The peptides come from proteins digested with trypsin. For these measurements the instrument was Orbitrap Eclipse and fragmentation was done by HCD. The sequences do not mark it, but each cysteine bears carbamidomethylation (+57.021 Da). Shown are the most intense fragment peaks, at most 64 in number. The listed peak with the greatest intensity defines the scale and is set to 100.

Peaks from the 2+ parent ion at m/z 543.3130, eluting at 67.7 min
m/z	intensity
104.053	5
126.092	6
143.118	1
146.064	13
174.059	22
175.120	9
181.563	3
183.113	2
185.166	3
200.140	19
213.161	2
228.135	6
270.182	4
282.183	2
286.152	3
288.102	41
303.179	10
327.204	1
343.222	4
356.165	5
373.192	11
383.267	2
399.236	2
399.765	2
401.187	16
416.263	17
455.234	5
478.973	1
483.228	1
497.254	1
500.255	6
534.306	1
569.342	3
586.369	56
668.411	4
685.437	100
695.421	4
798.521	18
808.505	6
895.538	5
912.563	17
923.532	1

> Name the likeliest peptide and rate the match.
(ac)-MNIVK(ac)LQR, probability 0.99

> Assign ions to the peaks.
ion	m/z
y(1)	175.120
y(2)	303.179
y(3)	416.263
y(4)	586.369
y(5)	685.437
y(5)++	343.222
y(6)	798.521
y(6)++	399.765
y(7)	912.563
b(1)	174.059
b(2)	288.102
b(3)	401.187
b(4)	500.255
y(2)-NH3	286.152
y(3)-NH3	399.236
y(4)-NH3	569.342
y(5)-NH3	668.411
y(7)-NH3	895.538
b(4)-NH3	483.228
a(1)	146.064
a(3)	373.192
p-H2O++	534.306
internal IV-CO	185.166
internal NI-CO	200.140
internal IV	213.161
internal NI	228.135
internal VK(ac)	270.182
internal NIV	327.204
internal IVK(ac)	383.267
M immonium	104.053
K(ac)-NH3 immonium	126.092
K(ac) immonium	143.118

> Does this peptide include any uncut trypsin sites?
Zero missed sites.